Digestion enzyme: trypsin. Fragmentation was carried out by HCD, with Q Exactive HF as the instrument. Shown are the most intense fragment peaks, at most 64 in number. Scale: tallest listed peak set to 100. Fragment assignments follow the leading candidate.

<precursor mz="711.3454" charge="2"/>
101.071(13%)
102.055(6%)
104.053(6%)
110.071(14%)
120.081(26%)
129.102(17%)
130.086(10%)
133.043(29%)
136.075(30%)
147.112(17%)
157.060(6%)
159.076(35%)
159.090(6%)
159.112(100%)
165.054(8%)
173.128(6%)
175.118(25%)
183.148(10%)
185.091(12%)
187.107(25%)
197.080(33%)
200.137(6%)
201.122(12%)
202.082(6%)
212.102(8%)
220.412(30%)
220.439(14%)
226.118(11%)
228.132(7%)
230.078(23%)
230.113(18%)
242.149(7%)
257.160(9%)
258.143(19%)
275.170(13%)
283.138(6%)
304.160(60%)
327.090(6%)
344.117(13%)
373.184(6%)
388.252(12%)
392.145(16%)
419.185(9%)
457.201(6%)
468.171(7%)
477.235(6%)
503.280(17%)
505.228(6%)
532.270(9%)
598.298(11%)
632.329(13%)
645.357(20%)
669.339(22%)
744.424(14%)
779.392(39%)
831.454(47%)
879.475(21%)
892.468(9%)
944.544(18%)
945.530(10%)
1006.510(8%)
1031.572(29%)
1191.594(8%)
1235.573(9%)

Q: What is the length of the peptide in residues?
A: Residue count: 12.

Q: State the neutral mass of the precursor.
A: Multiplying (m/z − 1.00728) by 2 gives a neutral mass of 1420.676 Da.

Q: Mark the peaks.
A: 159.11 [a2+], 779.39 [y6+], 120.08 [Imm-F], 187.11 [b2+], 258.14 [y2-NH3+], 129.10 [y1-H2O+], 147.11 [y1+], 503.28 [y4+], 392.15 [internal FED], 275.17 [y2+], 632.33 [y5+], 344.12 [internal NDN], 101.07 [Imm-Q], 388.25 [y3+], 130.09 [y1-NH3+], 257.16 [y2-H2O+], 892.47 [y7+], 1235.57 [y10+], 1006.51 [y8+], 102.06 [Imm-E], 457.20 [internal NDNI], 283.14 [b3-H2O+], 505.23 [internal IFED]

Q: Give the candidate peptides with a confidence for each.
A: SVNDNIFEDIQK [highly likely, 90%]